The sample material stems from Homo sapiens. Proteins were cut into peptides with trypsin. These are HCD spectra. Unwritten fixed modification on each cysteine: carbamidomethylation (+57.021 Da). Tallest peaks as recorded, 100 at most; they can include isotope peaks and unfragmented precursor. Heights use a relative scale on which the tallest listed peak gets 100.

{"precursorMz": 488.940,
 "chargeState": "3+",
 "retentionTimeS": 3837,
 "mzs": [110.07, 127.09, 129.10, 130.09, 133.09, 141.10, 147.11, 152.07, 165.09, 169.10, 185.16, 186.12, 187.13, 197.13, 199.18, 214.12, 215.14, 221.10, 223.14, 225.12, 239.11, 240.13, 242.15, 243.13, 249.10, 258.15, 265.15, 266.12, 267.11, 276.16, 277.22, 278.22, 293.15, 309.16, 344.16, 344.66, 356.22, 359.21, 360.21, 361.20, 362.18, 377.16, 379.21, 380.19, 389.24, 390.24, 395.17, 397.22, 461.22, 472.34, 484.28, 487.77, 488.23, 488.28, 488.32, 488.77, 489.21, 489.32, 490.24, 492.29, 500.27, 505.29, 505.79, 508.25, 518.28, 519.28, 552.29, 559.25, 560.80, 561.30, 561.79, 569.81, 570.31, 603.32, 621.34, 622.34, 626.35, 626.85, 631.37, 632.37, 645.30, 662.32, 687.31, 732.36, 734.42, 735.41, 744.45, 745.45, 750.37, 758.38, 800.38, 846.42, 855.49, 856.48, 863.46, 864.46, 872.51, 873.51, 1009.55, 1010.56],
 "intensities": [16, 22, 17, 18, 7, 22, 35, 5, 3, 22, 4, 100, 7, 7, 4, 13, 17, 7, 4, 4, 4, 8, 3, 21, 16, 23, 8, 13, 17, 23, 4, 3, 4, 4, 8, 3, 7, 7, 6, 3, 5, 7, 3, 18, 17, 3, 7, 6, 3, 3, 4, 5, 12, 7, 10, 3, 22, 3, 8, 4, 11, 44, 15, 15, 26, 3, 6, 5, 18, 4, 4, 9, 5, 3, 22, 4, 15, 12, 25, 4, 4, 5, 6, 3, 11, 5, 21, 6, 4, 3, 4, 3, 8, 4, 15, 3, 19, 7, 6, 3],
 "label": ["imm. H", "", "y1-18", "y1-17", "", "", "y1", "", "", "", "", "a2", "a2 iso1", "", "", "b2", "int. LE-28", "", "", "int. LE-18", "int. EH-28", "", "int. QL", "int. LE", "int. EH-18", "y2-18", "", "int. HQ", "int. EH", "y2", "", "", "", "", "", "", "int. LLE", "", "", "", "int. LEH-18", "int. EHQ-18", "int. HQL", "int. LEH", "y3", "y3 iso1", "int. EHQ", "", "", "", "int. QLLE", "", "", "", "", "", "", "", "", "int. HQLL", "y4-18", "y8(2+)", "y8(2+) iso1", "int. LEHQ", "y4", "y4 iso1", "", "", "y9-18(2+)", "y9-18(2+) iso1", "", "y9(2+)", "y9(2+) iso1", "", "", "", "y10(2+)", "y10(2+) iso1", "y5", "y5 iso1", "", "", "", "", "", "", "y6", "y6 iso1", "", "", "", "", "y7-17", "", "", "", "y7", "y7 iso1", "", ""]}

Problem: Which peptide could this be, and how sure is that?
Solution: NVLEHQLLELEK
Estimated probability: 99%

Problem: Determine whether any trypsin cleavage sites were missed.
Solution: None were missed.

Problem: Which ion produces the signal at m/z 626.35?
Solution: m/z 626.35 is y10(2+): the last 10 residues (LEHQLLELEK), charge 2+.

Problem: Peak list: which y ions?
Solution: y1, y2, y3, y4, y5, y6, y7, y8, y9 and y10.